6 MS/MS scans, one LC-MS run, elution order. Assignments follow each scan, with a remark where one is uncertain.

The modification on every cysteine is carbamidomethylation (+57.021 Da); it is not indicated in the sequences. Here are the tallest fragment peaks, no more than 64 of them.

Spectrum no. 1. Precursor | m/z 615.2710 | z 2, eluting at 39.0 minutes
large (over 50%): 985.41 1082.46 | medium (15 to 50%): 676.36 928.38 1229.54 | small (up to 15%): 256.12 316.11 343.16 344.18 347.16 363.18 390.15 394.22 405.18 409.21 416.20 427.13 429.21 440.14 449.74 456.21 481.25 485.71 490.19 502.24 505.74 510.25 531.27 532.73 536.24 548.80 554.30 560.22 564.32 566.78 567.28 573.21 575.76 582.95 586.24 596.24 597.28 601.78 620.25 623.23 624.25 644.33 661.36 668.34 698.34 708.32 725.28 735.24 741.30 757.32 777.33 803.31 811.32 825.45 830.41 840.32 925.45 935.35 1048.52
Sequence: FPGDDTSFTDK
Assignment confidence: 99%
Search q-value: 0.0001; Precursor neutral mass: 1228.527 Da; Order not shown by the fragments: T9-K11
Peaks accounted for:
363.18	y3
510.25	y4
597.28	y5
698.34	y6
928.38	y8
985.41	y9
1082.46	y10
532.73	y10-H2O^2+
573.21	internal PGDDTS

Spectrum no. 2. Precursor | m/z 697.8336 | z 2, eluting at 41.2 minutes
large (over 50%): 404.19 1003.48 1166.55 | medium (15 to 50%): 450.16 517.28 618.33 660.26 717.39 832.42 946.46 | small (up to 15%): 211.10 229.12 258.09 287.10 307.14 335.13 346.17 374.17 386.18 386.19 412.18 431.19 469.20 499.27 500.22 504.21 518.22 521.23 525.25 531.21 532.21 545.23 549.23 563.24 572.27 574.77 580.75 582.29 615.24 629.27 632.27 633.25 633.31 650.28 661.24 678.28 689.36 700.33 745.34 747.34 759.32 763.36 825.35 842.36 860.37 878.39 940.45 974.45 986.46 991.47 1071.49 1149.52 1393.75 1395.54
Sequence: EVYGNDVTLPCK
Assignment confidence: 99%
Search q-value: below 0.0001; Precursor neutral mass: 1393.653 Da; Order not shown by the fragments: C11-K12
Peaks accounted for:
307.14	y2
404.19	y3
517.28	y4
618.33	y5
717.39	y6
832.42	y7
946.46	y8
1003.48	y9
1166.55	y10
633.31	y11^2+
229.12	b2
563.24	b5
678.28	b6
878.39	b8
991.47	b9
499.27	y4-H2O
986.46	y9-NH3
1149.52	y10-NH3
574.77	y10-H2O^2+
211.10	b2-H2O
374.17	b3-H2O
431.19	b4-H2O
545.23	b5-H2O
660.26	b6-H2O
661.24	b6-NH3
759.32	b7-H2O
860.37	b8-H2O
974.45	b9-NH3
1071.49	b10-NH3
650.28	a6
258.09	internal PC
287.10	internal GND
335.13	internal YGN
450.16	internal YGND

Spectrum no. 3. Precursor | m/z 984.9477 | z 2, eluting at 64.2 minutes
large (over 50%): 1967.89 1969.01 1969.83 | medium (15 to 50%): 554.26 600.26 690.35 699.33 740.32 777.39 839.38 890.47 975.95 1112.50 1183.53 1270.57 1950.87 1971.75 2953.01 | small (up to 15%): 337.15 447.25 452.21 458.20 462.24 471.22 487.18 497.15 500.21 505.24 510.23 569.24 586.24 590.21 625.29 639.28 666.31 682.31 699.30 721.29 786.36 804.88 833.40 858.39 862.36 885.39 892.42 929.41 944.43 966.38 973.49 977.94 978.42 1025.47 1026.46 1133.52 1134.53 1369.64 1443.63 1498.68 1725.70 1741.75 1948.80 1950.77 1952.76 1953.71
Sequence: INDQEVSASWVDATDYR
Assignment confidence: 99%
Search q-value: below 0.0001; Precursor neutral mass: 1967.881 Da; Order not shown by the fragments: I1-N2, D3-Q4, T14-R17
Peaks accounted for:
554.26	y4
625.29	y5
740.32	y6
839.38	y7
1025.47	y8
1112.50	y9
1183.53	y10
1270.57	y11
1369.64	y12
1498.68	y13
1741.75	y15
471.22	b4
600.26	b5
699.33	b6
786.36	b7
944.43	b9
682.31	b6-NH3
975.95	prec-H2O^2+
487.18	internal NDQE

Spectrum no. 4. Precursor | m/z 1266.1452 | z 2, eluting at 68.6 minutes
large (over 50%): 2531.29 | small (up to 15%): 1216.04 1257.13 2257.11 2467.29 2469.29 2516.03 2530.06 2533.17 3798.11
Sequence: KM(ox)NELGEEVKPHFEAIFAAVQK
Assignment confidence: 60%
Precursor neutral mass: 2530.276 Da
Peaks accounted for:
2257.11	b20
1257.13	prec-H2O^2+
2531.29	prec

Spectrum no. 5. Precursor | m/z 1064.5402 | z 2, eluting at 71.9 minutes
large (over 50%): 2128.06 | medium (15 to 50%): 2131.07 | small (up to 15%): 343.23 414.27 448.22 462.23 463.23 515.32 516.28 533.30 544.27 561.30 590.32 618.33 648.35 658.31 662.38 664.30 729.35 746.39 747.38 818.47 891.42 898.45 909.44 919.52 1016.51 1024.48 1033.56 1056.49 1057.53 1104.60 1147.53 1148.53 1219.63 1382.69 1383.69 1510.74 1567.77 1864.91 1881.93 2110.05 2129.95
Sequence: VFSNIGGAYDANTGVFTAPVK
Assignment confidence: 99%
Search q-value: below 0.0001; Precursor neutral mass: 2127.066 Da; Order not shown by the fragments: V1-F2, S3-N4, G7-A8, G14-V15, P19-K21
Peaks accounted for:
343.23	y3
414.27	y4
515.32	y5
662.38	y6
818.47	y8
919.52	y9
1033.56	y10
1104.60	y11
1219.63	y12
1382.69	y13
1510.74	y15
1567.77	y16
1881.93	y19
448.22	b4
561.30	b5
618.33	b6
746.39	b8
909.44	b9
1024.48	b10
544.27	b5-NH3
658.31	b7-NH3
729.35	b8-NH3
891.42	b9-H2O
533.30	a5
590.32	a6
2128.06	prec
462.23	internal FSNI
1383.69	y13 isotope

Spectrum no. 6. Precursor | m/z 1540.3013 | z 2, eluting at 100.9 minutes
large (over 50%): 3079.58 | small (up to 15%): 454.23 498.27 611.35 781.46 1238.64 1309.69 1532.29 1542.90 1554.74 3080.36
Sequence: TGPAATTLTDVTQAESLIADNEVAVIGFFK
Assignment confidence: 60%
Precursor neutral mass: 3078.588 Da
Peaks accounted for:
498.27	y4
611.35	y5
781.46	y7
1238.64	y11
1309.69	y12
3079.58	prec

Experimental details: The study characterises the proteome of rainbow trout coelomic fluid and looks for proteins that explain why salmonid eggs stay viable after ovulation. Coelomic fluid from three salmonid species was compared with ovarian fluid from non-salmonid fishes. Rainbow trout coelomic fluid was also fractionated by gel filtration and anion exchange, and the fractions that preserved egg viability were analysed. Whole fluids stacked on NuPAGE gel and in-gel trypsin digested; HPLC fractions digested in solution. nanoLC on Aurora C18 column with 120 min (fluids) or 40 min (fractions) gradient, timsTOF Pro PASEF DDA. Proteolytic enzyme: trypsin. The data come from timsTOF Pro.